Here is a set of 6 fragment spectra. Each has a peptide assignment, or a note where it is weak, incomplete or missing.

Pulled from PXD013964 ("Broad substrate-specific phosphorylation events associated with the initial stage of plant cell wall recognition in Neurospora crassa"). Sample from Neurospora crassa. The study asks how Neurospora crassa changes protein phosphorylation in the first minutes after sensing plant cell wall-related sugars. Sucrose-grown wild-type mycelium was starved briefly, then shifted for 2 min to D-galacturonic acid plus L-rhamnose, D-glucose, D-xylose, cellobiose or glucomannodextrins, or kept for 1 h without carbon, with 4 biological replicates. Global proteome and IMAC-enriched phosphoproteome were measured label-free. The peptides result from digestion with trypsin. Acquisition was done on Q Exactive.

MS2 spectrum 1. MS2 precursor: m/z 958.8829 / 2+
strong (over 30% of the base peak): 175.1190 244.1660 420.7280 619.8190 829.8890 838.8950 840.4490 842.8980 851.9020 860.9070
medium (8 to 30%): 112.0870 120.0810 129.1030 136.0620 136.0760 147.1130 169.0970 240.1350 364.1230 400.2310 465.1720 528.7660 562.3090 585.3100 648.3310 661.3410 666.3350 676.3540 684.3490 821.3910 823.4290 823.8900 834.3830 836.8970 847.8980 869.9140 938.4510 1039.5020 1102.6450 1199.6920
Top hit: (pyro)-QS(ph)SNTS(ph)LTDFNTFRR - outside chance; or (pyro)-QSS(ph)NTS(ph)LTDFNTFRR - outside chance; or (pyro)-QSSNT(ph)S(ph)LTDFNTFRR - outside chance
Positional isomers that this scan does not fully resolve.
Protein match: non-specific serine/threonine protein kinase (stk-10, V5IQP2)
Protein positions: 235-249
Ion assignments (first sequence): 175.1190 y1 | 840.4490 y6 | 619.8190 y10-H3PO4²⁺ | 585.3100 y9²⁺ | 528.7660 y8²⁺ | 112.0870 imm(R-NH3) | 1039.5020 y8-NH3 | 938.4510 y7-NH3 | 823.4290 y6-NH3 | 120.0810 imm(F) | 676.3540 y5-NH3 | 562.3090 y4-NH3

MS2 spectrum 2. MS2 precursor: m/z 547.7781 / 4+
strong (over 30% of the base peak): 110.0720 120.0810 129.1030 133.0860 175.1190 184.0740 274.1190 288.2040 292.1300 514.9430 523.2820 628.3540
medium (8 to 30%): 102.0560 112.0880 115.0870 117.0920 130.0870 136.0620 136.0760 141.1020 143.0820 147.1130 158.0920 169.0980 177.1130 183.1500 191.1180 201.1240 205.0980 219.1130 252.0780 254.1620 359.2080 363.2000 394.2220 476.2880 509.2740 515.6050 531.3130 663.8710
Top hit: RPAS(ph)PLPPRDSVNSSAITSR - favoured; or RPASPLPPRDSVNSS(ph)AITSR - outside chance; or RPASPLPPRDS(ph)VNSSAITSR - outside chance
Positional isomers that this scan does not fully resolve.
Protein match: Uncharacterized protein (NCU01527, Q7RY63)
Protein positions: 320-339
Ion assignments (first sequence): 175.1190 y1 | 523.2820 prec-H3PO4⁴⁺ | 628.3540 b12-H3PO4²⁺ | 254.1620 b2 | 363.2000 y3 | 394.2220 b4-H3PO4 | 476.2880 y4 | 112.0880 imm(R-NH3) | 158.0920 y1-NH3

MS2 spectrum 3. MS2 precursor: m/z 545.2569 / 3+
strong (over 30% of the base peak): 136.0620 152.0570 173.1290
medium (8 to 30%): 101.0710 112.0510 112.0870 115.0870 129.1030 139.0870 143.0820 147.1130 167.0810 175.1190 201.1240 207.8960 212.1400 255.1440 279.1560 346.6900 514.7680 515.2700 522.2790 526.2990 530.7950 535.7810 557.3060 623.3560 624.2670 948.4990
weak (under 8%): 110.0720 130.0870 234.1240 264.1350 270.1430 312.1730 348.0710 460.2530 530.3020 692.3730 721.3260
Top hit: AAQEQVSS(ph)PVPTSPR - favoured; or AAQEQVS(ph)SPVPTSPR - outside chance
Positional isomers that this scan does not fully resolve.
Protein match: Putative zinc-finger domain-containing protein (NCU00550, V5IRF7)
Protein positions: 409-423
Ion assignments (first sequence): 557.3060 y5 | 175.1190 y1 | 112.0870 imm(R-NH3) | 255.1440 y2-NH3 | 115.0870 a2 | 279.1560 y5²⁺ | 143.0820 b2 | 101.0710 imm(Q) | 460.2530 y4

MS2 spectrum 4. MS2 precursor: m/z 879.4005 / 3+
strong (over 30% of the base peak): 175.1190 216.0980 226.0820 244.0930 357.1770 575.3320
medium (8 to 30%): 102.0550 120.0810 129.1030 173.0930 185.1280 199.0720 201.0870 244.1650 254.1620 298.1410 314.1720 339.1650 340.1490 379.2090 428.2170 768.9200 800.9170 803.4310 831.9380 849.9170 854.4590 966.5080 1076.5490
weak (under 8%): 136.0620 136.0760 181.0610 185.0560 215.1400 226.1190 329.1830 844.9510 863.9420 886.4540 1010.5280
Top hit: NELAELTS(ph)PTLTRPGSM(ox)S(ph)PVGFR - uncertain; or NELAELTS(ph)PTLTRPGS(ph)M(ox)SPVGFR - outside chance; or NELAELT(ph)SPTLTRPGSM(ox)S(ph)PVGFR - outside chance
Positional isomers that this scan does not fully resolve.
Ion assignments (first sequence): 244.0930 b2 | 357.1770 b3 | 216.0980 a2 | 575.3320 y5 | 226.0820 b2-H2O | 175.1190 y1 | 800.9170 y15-H3PO4²⁺ | 102.0550 imm(E) | 120.0810 imm(F) | 201.0870 int AE | 379.2090 y3 | 428.2170 b4 | 314.1720 int ELA | 340.1490 b3-NH3 | 185.1280 int LA | 339.1650 b3-H2O | 254.1620 int RP | 173.0930 int AE-CO | 215.1400 int LT | 329.1830 a3

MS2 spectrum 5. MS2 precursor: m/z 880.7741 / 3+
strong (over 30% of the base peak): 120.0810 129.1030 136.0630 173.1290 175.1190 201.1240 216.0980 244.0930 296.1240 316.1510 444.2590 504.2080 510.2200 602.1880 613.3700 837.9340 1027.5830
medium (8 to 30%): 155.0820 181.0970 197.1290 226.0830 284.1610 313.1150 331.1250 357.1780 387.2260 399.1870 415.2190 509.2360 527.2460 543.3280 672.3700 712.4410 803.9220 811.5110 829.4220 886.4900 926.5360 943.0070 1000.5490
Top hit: QDSLTIPLS(ph)PSVANHNTIEVPATR - favoured; or QDSLTIPLSPS(ph)VANHNTIEVPATR - outside chance
Positional isomers that this scan does not fully resolve.
Protein match: HAD-superfamily hydrolase (cut-1, V5IM63)
Protein positions: 62-85
Ion assignments (first sequence): 316.1510 int DSL | 244.0930 b2 | 444.2590 y4 | 175.1190 y1 | 837.9340 y16-H3PO4²⁺ | 216.0980 a2 | 943.0070 y18-H3PO4²⁺ | 284.1610 int PSV | 1000.5490 y9 | 313.1150 b3-H2O | 543.3280 y5 | 672.3700 y6 | 331.1250 b3 | 886.4900 y8 | 527.2460 b5-H2O | 226.0830 b2-H2O

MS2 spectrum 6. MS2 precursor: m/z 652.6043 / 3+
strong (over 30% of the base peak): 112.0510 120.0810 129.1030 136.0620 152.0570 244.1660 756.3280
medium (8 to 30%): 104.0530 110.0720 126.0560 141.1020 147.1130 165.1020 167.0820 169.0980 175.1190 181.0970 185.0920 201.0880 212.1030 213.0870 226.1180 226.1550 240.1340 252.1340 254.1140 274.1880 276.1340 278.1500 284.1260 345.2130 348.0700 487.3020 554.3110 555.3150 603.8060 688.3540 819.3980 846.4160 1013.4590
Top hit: S(ph)RNATEDPDAMEVDTPK - uncertain; or SRNAT(ph)EDPDAMEVDTPK - uncertain
Positional isomers that this scan does not fully resolve.
Protein match: Nucleolar GTP-binding protein 1 (NCU05289, Q7S908)
Protein positions: 563-579
Ion assignments (first sequence): 244.1660 y2 | 129.1030 y1-H2O | 756.3280 b7-H3PO4 | 226.1550 y2-H2O | 147.1130 y1 | 688.3540 y6 | 819.3980 y7 | 104.0530 imm(M) | 345.2130 y3